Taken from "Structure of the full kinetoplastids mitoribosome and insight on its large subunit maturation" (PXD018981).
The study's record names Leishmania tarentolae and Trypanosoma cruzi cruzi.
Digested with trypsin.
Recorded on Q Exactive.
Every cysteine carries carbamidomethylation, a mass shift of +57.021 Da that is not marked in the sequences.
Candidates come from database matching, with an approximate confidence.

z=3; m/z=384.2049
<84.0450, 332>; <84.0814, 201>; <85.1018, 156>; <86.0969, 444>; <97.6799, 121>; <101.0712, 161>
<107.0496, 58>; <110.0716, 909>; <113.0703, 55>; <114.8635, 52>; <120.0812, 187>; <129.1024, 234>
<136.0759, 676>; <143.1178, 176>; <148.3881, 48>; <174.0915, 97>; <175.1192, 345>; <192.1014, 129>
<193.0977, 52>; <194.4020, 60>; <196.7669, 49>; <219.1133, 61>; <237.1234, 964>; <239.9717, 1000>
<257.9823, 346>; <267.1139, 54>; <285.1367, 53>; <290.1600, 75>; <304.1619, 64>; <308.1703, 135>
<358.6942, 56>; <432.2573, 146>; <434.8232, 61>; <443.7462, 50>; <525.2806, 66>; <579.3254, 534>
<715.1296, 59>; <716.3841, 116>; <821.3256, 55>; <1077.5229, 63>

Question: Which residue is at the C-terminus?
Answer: R = arginine.

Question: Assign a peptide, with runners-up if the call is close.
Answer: TYGLHFKER
Reliability: very strong
Not ruled out: none

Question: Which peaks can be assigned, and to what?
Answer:
175.1192: y1
304.1619: y2
432.2573: y3
579.3254: y4
716.3841: y5
358.6942: y5^2
443.7462: y7^2
525.2806: y8^2
237.1234: a2
285.1367: internal HF
308.1703: internal GLH
84.0450: immonium E-H2O
84.0814: immonium K-NH3
86.0969: immonium L/I
110.0716: immonium H
120.0812: immonium F
136.0759: immonium Y

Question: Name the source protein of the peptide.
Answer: Uncharacterized protein (LtaPh_3421600, A0A640KXP7, Leishmania tarentolae), residues 42 to 50.

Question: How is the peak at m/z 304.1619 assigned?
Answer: m/z: 304.1619 | Ion: y2 | Description: the last 2 residues (ER), charge 1+

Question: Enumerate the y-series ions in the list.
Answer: y1, y2, y3, y4, y5, y7 and y8.

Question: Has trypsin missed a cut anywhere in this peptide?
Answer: Missed after K7; count 1.